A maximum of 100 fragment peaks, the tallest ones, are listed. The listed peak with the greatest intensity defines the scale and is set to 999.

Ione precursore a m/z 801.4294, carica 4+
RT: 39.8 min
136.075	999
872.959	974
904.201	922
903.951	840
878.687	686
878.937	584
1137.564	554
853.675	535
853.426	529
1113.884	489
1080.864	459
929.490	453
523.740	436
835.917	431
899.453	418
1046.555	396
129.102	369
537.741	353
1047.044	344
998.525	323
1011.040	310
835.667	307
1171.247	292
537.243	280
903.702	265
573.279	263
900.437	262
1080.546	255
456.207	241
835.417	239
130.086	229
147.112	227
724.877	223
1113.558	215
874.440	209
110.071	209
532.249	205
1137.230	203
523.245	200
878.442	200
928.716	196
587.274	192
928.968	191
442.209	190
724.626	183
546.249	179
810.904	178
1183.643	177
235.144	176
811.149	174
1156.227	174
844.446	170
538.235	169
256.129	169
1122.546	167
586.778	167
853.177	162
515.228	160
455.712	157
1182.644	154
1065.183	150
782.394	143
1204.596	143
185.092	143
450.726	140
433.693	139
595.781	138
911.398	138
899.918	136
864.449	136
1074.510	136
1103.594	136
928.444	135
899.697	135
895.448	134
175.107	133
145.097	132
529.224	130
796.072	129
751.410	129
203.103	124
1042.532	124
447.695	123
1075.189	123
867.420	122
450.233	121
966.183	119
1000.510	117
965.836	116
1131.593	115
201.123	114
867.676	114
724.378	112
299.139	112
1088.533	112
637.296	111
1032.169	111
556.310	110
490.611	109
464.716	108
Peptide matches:
- VRLTNGEEVIAYIGGEGHNLQEHSIVLVR [90%]
Calculated mass: 3201.6895 Da | Precursor mass error: -0.3 ppm | Share of listed intensity explained: 21% | Bonds covered: 8 of 28 | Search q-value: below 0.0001 | From protein: Small ribosomal subunit protein uS12 (rpsL, B2UMU4) | Protein's organism: Akkermansia muciniphila | Precursor neutral mass: 3201.688 Da | Order taken from the database: V1-E8, G15-E16, G17-R29
Peak labels: 136.075 (Y immonium); 872.959 (y16^2); 929.490 (y17^2); 899.453 (b8); 1046.555 (y19^2); 998.525 (b9); 1011.040 (y18^2); 110.071 (H immonium); 1183.643 (b11 iso1); 844.446 (y15^2); 1182.644 (b11); 864.449 (y16-NH3^2); 751.410 (y13^2); 450.233 (b8^2); 556.310 (b10^2)

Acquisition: Sample origin: Akkermansia muciniphila ATCC BAA-835. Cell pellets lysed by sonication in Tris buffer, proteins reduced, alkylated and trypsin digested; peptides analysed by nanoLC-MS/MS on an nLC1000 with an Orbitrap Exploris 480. Conditions of this sample: strain: MucT (ATCC BAA-835); material: cells; medium: basal medium; treatment: vehicle control; time: 12 h. The enzyme used for digestion was trypsin. MS/MS on Orbitrap Exploris 480, fragmentation by HCD.